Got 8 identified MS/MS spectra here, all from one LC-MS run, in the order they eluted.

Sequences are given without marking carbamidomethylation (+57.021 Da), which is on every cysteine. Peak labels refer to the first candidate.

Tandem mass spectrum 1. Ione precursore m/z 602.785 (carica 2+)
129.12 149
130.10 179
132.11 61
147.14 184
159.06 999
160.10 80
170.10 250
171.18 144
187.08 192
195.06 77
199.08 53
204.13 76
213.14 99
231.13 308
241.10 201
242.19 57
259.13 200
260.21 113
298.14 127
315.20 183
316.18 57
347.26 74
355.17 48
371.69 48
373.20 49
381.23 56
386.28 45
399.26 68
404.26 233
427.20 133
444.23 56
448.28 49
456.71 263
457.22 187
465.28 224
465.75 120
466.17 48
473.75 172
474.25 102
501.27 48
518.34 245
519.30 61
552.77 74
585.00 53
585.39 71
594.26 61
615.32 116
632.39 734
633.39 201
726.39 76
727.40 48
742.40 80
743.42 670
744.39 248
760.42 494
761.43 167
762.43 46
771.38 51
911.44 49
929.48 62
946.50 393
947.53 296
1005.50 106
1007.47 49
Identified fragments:
ion	m/z
y1	147.14
y2	260.21
y3	347.26
y4	404.26
y5	518.34
y6	632.39
y7	760.42
y8	946.50
y8++	473.75
b2	259.13
y1-H2O	129.12
y1-NH3	130.10
y4-H2O	386.28
y5-NH3	501.27
y6-NH3	615.32
y7-H2O	742.40
y7-NH3	743.42
y8-NH3	929.48
b2-H2O	241.10
b3-H2O	427.20
a2	231.13
W immonium	159.06
y5 iso1	519.30
y6 iso1	633.39
y7-NH3 iso1	744.39
y7 iso1	761.43
y8 iso1	947.53
Proposed peptide: EEWQNNGSLK
Certainty: 99%
Molecular formula: C51H77N15O19
Bonds covered: 8 of 9
Neutral mass: 1203.555 Da

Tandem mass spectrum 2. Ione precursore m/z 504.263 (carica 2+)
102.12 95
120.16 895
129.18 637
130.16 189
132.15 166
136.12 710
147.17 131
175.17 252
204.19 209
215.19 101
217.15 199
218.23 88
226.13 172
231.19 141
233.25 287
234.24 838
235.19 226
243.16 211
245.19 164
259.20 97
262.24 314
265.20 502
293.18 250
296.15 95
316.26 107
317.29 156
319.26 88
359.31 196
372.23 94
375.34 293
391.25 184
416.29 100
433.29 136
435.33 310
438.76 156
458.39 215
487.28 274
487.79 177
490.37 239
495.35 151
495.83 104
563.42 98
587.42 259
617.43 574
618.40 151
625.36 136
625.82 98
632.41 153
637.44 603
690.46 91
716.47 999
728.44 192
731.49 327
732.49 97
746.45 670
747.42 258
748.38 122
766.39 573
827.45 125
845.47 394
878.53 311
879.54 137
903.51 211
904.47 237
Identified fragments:
ion	m/z
y1	147.17
y3	319.26
y4	433.29
y4++	217.15
y6	617.43
y7	746.45
b2	262.24
b3	391.25
y1-H2O	129.18
y4-NH3	416.29
y7-H2O	728.44
b2-NH3	245.19
a2	234.24
b4-NH3 or y5-NH3	487.28
p-H2O++	495.35
F immonium	120.16
y6 iso1	618.40
y7 iso1	747.42
Proposed peptide: NFEIANTAK
Certainty: 99%
Molecular formula: C44H70N12O15
Bonds covered: 5 of 8
Neutral mass: 1006.511 Da

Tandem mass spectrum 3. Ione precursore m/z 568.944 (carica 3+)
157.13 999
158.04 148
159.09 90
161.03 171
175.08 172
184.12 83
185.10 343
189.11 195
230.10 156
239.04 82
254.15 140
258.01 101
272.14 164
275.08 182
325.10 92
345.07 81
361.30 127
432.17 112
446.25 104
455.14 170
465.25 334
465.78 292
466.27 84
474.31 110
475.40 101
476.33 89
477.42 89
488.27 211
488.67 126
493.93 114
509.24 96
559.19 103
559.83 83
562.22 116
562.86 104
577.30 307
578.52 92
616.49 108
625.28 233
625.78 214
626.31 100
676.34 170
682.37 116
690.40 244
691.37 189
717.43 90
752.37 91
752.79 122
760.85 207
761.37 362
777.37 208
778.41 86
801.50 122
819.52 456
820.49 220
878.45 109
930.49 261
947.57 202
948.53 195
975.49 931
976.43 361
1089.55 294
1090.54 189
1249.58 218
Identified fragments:
ion	m/z
y1	175.08
y4	562.22
y5	676.34
y6	777.37
y7	878.45
y8	975.49
y8++	488.27
y9	1089.55
y10	1249.58
y10++	625.28
y12++	717.43
y13++	760.85
b2	185.10
b3	272.14
b3-H2O	254.15
a2 or y1-H2O	157.13
y6 iso1	778.41
y8 iso1	976.43
y9 iso1	1090.54
Proposed peptide: ALSAICNPTTNSYHR
Certainty: 99%
Molecular formula: C71H113N23O24S
Bonds covered: 10 of 14
Neutral mass: 1703.810 Da

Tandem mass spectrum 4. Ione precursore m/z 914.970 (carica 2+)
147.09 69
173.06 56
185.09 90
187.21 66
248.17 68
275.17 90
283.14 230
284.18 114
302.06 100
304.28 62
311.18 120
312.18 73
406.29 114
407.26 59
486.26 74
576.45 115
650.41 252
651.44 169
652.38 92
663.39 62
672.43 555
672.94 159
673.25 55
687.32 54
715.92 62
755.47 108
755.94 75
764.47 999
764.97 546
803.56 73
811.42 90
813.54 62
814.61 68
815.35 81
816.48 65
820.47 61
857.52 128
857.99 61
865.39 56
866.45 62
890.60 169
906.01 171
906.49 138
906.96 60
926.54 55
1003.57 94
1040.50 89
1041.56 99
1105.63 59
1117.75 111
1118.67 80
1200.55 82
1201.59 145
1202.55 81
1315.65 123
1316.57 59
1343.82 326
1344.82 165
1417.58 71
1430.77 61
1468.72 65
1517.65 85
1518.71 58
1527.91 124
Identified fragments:
ion	m/z
y1	147.09
y2	275.17
y5	576.45
y7	803.56
y8	890.60
y9	1003.57
y10	1117.75
y12	1343.82
y12++	672.43
y13	1430.77
y13++	715.92
y14	1527.91
y14++	764.47
y16++	857.52
b2	173.06
b3	302.06
b5	486.26
y14-H2O++	755.47
p-H2O++	906.01
y10 iso1	1118.67
y12 iso1	1344.82
Proposed peptide: DGEPSPENLSNISTLKK
Certainty: 99%
Molecular formula: C77H129N21O30
Bonds covered: 12 of 16
Neutral mass: 1827.925 Da

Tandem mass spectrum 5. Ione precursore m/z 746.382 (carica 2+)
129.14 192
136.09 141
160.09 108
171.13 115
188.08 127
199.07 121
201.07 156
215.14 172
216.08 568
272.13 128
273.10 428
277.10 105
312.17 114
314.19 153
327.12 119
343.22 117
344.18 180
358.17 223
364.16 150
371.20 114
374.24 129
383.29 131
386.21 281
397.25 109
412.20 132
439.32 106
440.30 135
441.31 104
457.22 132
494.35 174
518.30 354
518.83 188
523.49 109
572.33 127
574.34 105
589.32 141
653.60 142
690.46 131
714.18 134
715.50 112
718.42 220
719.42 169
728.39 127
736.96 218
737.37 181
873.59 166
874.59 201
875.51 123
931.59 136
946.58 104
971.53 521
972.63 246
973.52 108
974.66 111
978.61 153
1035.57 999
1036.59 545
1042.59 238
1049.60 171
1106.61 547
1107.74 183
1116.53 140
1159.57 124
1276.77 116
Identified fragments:
ion	m/z
y9	1035.57
y9++	518.30
y10	1106.61
y12	1276.77
b2	216.08
b3	273.10
b4	386.21
b5	457.22
y1-H2O	129.14
b2-NH3	199.07
b5-H2O	439.32
b5-NH3	440.30
b8-H2O	690.46
a2	188.08
a4	358.17
p-H2O++	737.37
y9 iso1	1036.59
y10 iso1	1107.74
Proposed peptide: NTGIAPGPM[Oxidation]LTEFK
Certainty: 90%
Molecular formula: C66H106N16O21S
Bonds covered: 4 of 13
Neutral mass: 1490.749 Da

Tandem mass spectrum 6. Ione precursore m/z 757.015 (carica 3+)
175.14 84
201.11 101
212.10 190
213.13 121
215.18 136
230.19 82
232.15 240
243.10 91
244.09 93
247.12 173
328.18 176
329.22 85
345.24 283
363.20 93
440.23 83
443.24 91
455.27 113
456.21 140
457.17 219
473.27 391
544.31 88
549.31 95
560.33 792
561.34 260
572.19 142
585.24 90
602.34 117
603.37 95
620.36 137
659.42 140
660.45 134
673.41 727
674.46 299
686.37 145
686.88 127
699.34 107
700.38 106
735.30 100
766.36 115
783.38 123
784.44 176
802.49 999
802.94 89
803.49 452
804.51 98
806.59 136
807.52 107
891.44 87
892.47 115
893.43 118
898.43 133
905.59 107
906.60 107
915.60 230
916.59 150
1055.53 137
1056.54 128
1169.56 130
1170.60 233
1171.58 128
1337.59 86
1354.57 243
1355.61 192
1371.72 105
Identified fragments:
ion	m/z
y1	175.14
y2	232.15
y3	345.24
y5	560.33
y6	673.41
y7	802.49
y8	915.60
y12	1371.72
y12++	686.37
b6	620.36
b7	783.38
b8	898.43
b12	1354.57
y2-NH3	215.18
y7-H2O	784.44
b6-H2O	602.34
b7-NH3	766.36
y4-H2O or b5-H2O	455.27
b5-NH3 or y4-NH3	456.21
y4 or b5	473.27
y5 iso1	561.34
y6 iso1	674.46
y8 iso1	916.59
b12 iso1	1355.61
Proposed peptide: GTENAFYDPDDEIELSQLGR
Certainty: 99%
Molecular formula: C97H145N25O38
Bonds covered: 10 of 19
Neutral mass: 2268.023 Da

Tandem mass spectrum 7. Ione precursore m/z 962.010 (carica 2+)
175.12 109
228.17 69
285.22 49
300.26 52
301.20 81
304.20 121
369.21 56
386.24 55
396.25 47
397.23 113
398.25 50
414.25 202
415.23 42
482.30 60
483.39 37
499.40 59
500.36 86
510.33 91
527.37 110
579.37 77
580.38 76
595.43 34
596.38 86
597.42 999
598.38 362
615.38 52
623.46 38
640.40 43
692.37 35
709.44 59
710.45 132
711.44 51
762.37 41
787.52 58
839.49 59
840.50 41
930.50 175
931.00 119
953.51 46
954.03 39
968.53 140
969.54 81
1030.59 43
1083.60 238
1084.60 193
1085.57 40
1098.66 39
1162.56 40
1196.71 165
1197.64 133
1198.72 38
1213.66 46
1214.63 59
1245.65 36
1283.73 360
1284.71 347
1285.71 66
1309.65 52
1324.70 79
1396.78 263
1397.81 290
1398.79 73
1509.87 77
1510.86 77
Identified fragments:
ion	m/z
y1	175.12
y4	500.36
y5	597.42
y7	839.49
y8	968.53
y9	1083.60
y10	1196.71
y11	1283.73
y12	1396.78
y13	1509.87
b2	228.17
b3	285.22
b4	414.25
b5	527.37
b6	640.40
b8	840.50
b11	1213.66
y4-H2O	482.30
y5-H2O	579.37
y6-H2O	692.37
b4-H2O	396.25
b4-NH3	397.23
b5-NH3	510.33
b6-NH3	623.46
b7-H2O	709.44
b12-NH3	1309.65
a5	499.40
y6 or b7-NH3	710.45
b4 iso1	415.23
y5 iso1	598.38
y8 iso1	969.54
y10 iso1	1197.64
y11 iso1	1284.71
y13 iso1	1510.86
Proposed peptide: LNGEILSLDEEIPPLDR
Certainty: 99%
Molecular formula: C84H139N21O30
Bonds covered: 13 of 16
Neutral mass: 1922.005 Da

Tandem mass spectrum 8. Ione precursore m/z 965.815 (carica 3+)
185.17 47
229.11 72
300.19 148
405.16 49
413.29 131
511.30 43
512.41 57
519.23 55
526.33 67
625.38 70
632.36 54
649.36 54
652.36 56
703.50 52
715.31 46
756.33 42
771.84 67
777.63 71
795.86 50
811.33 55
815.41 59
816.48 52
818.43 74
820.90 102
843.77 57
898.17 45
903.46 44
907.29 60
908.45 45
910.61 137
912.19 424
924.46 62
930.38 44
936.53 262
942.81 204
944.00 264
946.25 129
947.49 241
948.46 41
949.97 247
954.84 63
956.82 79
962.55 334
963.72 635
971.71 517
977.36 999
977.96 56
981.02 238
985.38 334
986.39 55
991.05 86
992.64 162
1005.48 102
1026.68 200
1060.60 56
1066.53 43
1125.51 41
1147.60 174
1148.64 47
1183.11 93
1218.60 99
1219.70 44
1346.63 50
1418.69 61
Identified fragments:
ion	m/z
y4	405.16
y5	519.23
y6	632.36
y7	703.50
y8	818.43
y9	947.49
y10	1060.60
y11	1147.60
y12	1218.60
b2	229.11
b3	300.19
b4	413.29
b5	526.33
b6	625.38
b8	811.33
b9	924.46
y9-NH3	930.38
y9 iso1	948.46
y11 iso1	1148.64
y12 iso1	1219.70
Proposed peptide: NNALLVADLPFMSYQASIEDAINNSGK
Certainty: 99%
Molecular formula: C126H199N33O43S
Bonds covered: 16 of 26
Neutral mass: 2894.423 Da

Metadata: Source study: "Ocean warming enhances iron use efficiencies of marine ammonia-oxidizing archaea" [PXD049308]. The sample was sourced from Nitrosopumilus maritimus SCM1. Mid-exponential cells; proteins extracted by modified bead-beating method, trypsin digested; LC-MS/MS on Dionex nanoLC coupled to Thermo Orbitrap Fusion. Sample conditions: strain: SCM1; material: whole cells; medium: trace metal clean medium with 1 mM ammonia. enzyme=trypsin. Source instrument: Orbitrap Fusion. Fragment tolerance: 0.5 m/z.